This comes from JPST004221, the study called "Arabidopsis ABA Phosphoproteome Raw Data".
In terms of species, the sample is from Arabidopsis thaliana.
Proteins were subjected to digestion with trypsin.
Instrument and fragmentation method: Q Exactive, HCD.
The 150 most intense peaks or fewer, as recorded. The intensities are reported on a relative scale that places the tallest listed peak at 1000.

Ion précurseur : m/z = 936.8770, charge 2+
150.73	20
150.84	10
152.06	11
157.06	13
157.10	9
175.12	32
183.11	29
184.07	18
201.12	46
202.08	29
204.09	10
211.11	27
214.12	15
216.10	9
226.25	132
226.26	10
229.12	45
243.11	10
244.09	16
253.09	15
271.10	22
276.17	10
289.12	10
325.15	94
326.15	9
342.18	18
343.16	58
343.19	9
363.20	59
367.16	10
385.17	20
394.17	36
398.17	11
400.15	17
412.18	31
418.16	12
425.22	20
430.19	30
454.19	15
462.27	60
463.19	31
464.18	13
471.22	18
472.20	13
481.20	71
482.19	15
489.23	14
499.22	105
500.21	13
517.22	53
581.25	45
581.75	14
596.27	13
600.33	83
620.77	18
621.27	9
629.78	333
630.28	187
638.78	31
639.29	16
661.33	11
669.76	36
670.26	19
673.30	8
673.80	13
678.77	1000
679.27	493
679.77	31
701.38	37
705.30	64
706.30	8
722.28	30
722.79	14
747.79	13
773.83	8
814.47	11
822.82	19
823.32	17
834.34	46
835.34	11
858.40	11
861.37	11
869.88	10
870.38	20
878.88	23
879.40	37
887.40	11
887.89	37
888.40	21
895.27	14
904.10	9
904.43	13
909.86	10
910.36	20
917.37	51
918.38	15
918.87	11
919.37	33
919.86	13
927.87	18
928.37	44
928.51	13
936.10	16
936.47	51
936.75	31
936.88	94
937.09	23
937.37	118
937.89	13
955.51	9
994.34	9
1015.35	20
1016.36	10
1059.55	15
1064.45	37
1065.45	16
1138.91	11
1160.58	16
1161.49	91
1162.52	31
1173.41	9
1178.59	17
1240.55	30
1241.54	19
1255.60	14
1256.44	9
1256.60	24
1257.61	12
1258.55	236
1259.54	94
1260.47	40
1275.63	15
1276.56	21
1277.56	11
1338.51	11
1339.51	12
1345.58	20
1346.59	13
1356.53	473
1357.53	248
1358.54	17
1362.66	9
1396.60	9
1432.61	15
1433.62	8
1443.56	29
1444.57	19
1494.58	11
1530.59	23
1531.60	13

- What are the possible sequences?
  {"EVNSSPPFT[Phospho]EY[Phospho]VSTR": 0.99}

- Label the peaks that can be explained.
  [(175.12, "y(1)"), (276.17, "y(2)"), (363.20, "y(3)"), (462.27, "y(4)"), (705.30, "y(5)"), (834.34, "y(6)"), (1015.35, "y(7)"), (1356.53, "y(10)"), (678.77, "y(10)++"), (1443.56, "y(11)"), (722.28, "y(11)++"), (1530.59, "y(12)"), (822.82, "y(13)++"), (229.12, "b(2)"), (343.16, "b(3)"), (430.19, "b(4)"), (517.22, "b(5)"), (858.40, "b(8)"), (917.37, "y(7)-H3PO4"), (1064.45, "y(8)-H3PO4"), (1161.49, "y(9)-H3PO4"), (581.25, "y(9)-H3PO4++"), (1258.55, "y(10)-H3PO4"), (1338.51, "y(10)-H2O"), (1339.51, "y(10)-NH3"), (629.78, "y(10)-H3PO4++"), (669.76, "y(10)-H2O++"), (1345.58, "y(11)-H3PO4"), (673.30, "y(11)-H3PO4++"), (1432.61, "y(12)-H3PO4"), (773.83, "y(13)-H3PO4++"), (211.11, "b(2)-H2O"), (325.15, "b(3)-H2O"), (412.18, "b(4)-H2O"), (499.22, "b(5)-H2O"), (596.27, "b(6)-H2O"), (201.12, "a(2)"), (489.23, "a(5)"), (887.89, "prec-H3PO4++"), (927.87, "prec-H2O++"), (936.88, "prec++"), (184.07, "internal-NS-H2O"), (202.08, "internal-NS"), (214.12, "internal-VN"), (271.10, "internal-NSS-H2O"), (289.12, "internal-NSS"), (342.18, "internal-PPF"), (895.27, "internal-PPFT[Phospho]EY[Phospho]"), (326.15, "b(3)-H2O isotope"), (343.19, "internal-PPF isotope"), (581.75, "y(9)-H3PO4++ isotope"), (630.28, "y(10)-H3PO4++ isotope"), (670.26, "y(10)-H2O++ isotope"), (673.80, "y(11)-H3PO4++ isotope"), (679.27, "y(10)++ isotope"), (679.77, "y(10)++ 2nd isotope"), (706.30, "y(5) isotope"), (722.79, "y(11)++ isotope"), (823.32, "y(13)++ isotope"), (835.34, "y(6) isotope"), (918.38, "y(7)-H3PO4 isotope"), (1016.36, "y(7) isotope"), (1065.45, "y(8)-H3PO4 isotope"), (1346.59, "y(11)-H3PO4 isotope"), (1357.53, "y(10) isotope"), (1358.54, "y(10) 2nd isotope"), (1433.62, "y(12)-H3PO4 isotope"), (1444.57, "y(11) isotope"), (1531.60, "y(12) isotope")]

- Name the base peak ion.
  m/z: 678.77 | Ion: y(10)++ | Description: the last 10 residues (PPFTEYVSTR), charge 2+

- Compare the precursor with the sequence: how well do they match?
  Since the calculated m/z is 936.8763, the error works out to +0.8 ppm.

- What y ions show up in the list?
  y1, y2, y3, y4, y5, y6, y7, y10, y11, y12 and y13.

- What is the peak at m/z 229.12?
  The ion at m/z 229.12 is b(2), corresponding to the first 2 residues (EV), charge 1+.